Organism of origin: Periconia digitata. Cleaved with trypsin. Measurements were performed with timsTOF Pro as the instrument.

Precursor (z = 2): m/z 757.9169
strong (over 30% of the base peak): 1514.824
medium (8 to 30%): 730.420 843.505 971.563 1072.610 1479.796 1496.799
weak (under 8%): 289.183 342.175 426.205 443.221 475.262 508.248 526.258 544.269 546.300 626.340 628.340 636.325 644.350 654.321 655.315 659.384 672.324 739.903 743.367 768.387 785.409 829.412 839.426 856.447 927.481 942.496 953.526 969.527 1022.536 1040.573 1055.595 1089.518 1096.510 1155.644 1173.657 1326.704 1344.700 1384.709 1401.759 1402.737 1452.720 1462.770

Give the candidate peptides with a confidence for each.
IGGNTTQLALAWAAK
Est. probability: 99%
Close rivals: none close

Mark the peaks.
289.183  y3
342.175  b4
443.221  b5
475.262  y4
526.258  b6-H2O
544.269  b6
546.300  y5
644.350  y12^2
654.321  b7-H2O
659.384  y6
672.324  b7
730.420  y7
768.387  b8-NH3
785.409  b8
839.426  b9-NH3
843.505  y8
856.447  b9
969.527  b10
971.563  y9
1040.573  b11
1055.595  y10-NH3
1072.610  y10
1155.644  y11-H2O
1173.657  y11
1326.704  y13-H2O
1384.709  y14-NH3
1514.824  precursor

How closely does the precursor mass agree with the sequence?
That is an error of -4.0 ppm, since the calculated m/z is 757.9199.

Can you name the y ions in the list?
y3, y4, y5, y6, y7, y8, y9, y10, y11 and y12.

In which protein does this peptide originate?
NADP-dependent oxidoreductase domain-containing protein (PDIGIT_LOCUS5217, A0A9W4U9L2), residues 280 to 294.

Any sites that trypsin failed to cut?
It has none.